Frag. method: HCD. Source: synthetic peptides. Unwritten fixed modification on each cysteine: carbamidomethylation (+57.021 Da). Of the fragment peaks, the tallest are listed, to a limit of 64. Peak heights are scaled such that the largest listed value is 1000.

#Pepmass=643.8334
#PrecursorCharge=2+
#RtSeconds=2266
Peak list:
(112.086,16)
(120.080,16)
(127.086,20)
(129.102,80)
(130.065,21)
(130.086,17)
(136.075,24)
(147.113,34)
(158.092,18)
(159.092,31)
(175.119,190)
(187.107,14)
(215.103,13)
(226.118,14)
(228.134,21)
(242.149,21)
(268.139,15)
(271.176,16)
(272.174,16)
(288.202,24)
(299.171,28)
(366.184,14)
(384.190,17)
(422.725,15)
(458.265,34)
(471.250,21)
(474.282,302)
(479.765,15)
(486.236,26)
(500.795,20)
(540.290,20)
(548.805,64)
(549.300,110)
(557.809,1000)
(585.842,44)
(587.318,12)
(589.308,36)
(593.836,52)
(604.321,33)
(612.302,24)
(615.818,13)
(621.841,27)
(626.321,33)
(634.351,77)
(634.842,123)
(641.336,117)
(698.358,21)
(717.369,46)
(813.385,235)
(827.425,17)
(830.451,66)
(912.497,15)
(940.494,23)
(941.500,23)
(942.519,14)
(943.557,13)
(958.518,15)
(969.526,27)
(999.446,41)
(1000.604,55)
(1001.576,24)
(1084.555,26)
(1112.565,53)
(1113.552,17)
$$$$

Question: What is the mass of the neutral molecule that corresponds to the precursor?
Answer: Subtract 1.00728 from the m/z and multiply the result by 2: 1285.652 Da.

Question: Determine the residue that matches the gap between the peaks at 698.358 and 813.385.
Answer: The peaks are 115.027 apart, matching aspartate (D) with residue mass 115.027.

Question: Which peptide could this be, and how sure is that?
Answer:
- GDQRLQDWLR, 0.99

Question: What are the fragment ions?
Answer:
y8++ 557.809
y3 474.282
b7 813.385
y1 175.119
y8-NH3++ 549.300
y6 830.451
y8-H2O++ 548.805
y5 717.369
y4 589.308
W immonium 159.092
y7-NH3 969.526
y2 288.202
b6 698.358
int LQ 242.149
y1-NH3 158.092
y2-NH3 271.176
R-NH3 immonium 112.086

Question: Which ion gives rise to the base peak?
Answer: The peak at m/z 557.809 is the ion y8++, which here means the last 8 residues (QRLQDWLR), charge 2+.

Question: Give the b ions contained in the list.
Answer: b6 and b7.

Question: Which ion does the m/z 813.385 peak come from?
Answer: Ion: b7. m/z: 813.385. Corresponds to the first 7 residues (GDQRLQD), charge 1+.

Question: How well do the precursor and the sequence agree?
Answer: The theoretical m/z is 643.8336, which gives an error of -0.4 ppm.